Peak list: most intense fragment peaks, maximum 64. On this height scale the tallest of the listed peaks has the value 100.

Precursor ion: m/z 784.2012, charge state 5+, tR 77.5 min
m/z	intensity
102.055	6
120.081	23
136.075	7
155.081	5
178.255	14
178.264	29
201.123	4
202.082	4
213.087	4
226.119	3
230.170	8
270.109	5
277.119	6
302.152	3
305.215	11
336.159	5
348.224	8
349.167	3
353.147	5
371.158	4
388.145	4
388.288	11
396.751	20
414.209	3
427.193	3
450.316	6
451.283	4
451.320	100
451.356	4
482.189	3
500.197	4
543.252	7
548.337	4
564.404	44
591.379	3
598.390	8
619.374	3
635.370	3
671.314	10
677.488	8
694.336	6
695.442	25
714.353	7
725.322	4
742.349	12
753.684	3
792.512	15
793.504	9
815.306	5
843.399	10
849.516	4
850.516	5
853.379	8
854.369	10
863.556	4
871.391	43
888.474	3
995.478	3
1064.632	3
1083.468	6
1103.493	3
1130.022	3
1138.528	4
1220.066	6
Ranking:
1. QREEQAEPDGTEEADK[TMTpro]SAYLMGLNSADLLK[TMTpro] [strong, 90%]
Calculated mass: 3915.9657 Da
Error: +1.0 ppm
Explained intensity: 62%
Cleavages seen: 14 of 29
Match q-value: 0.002
Source protein: Myosin-7 (Myh7, Q91Z83)
Residues: 368-397
Organism: Mus musculus
Measured neutral mass: 3915.970 Da
Matched peaks: immonium E 102.055; immonium Y 136.075; NS internal 202.082; PD internal 213.087; PDG internal 270.109; LMG internal 302.152; intact tag 305.215; b5²⁺ 336.159; PDGT internal 371.158; NSAD internal 388.145; b3 414.209; b7-H2O²⁺ 427.193; y1 451.320; PDGTE internal 500.197; b4 543.252; DK[TMTpro] internal 548.337; y2 564.404; K[TMTpro]SA internal 591.379; ADK[TMTpro] internal 619.374; DK[TMTpro]S internal 635.370; b5 671.314; y3 677.488; a6 714.353; b6-NH3 725.322; b6 742.349; y4 792.512; a7 843.399; b7-H2O 853.379; b7-NH3 854.369; y5 863.556; b7 871.391; y7 1064.632; b9 1083.468; b18-NH3²⁺ 1130.022; b18²⁺ 1138.528; b19²⁺ 1220.066

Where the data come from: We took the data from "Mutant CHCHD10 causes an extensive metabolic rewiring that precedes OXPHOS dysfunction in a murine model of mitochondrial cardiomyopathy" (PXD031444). Taxonomy: Mus musculus. Proteolysis: trypsin. Instrument used: Orbitrap Fusion Lumos. Fragmentation used: HCD.